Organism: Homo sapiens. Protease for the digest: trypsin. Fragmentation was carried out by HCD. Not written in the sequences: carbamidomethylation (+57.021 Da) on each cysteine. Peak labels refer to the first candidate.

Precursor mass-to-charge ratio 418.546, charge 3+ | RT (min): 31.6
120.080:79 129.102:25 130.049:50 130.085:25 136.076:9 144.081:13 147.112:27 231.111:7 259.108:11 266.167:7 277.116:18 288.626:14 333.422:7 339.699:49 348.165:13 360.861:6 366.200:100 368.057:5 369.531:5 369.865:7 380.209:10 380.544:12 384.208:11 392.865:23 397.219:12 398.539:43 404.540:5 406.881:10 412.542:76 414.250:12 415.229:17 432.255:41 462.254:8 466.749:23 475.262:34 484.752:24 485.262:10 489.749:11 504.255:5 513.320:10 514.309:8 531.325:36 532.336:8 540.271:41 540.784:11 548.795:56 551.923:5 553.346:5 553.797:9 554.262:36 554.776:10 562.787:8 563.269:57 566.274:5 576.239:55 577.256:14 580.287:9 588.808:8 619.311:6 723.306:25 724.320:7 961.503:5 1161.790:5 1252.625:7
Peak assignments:
147.112: y1 +K
432.255: y3 +RE
531.325: y4 +V
266.167: y4²⁺
339.699: y5²⁺ +F
475.262: y7²⁺ +RD
548.795: y8²⁺ +F
366.200: y8³⁺
231.111: b3²⁺ +[Acetyl]-DFR
576.239: b4 +D
288.626: b4²⁺
723.306: b5 +F
554.262: b8²⁺ +VRE
129.102: y1-H2O
130.085: y1-NH3
414.250: y3-H2O
415.229: y3-NH3
466.749: y7-NH3²⁺
130.049: a1
277.116: a2
412.542: precursor-H2O³⁺
566.274: int FRDF
120.080: F immonium
ID: [Acetyl]-DFRDFVREK
Match probability: 99%
Modifications: acetylation on the N-terminus | Elemental formula: C56H84N16O17 | Monoisotopic mass: 1252.6200 Da | Share of listed intensity explained: 62% | Bond coverage: 7 of 8 | Protein: Inactive C-alpha-formylglycine-generating enzyme 2 (SUMF2, Q8NBJ7) | Position in protein: 73-81 | Neutral mass: 1252.616 Da | Stretches of unproven order: R7-E8